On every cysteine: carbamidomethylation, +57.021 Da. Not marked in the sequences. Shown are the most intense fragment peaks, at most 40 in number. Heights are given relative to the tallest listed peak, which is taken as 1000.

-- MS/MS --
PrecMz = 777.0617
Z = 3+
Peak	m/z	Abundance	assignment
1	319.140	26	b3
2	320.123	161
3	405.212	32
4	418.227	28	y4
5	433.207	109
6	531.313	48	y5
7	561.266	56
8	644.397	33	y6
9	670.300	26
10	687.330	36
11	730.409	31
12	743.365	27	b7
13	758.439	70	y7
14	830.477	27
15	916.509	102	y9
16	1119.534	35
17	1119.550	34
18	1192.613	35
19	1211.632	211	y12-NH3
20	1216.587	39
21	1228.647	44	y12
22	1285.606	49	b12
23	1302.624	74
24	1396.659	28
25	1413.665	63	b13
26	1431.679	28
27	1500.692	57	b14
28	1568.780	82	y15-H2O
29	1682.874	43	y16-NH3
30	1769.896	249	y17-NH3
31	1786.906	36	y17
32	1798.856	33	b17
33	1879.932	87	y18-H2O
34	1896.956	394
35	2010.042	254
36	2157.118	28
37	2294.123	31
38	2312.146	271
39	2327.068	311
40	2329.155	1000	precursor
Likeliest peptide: NGFIQ(-17.03)SLKDDPSQSANLLAEAK [25%]; or NGFIQSLKDDPSQ(-17.03)SANLLAEAK [10%]; or something else [65%]
These differ only in where the modification sits.
Measured neutral mass: 2328.163 Da

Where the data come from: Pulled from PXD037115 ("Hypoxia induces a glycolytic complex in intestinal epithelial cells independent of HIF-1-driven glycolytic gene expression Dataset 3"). Origin (species): Homo sapiens. Conditions of this sample: strain: Caco-2; material: cells. The protease used was trypsin. Instrument = Q Exactive. Where isotope peaks gave a fragment's charge, it was converted to its singly charged m/z.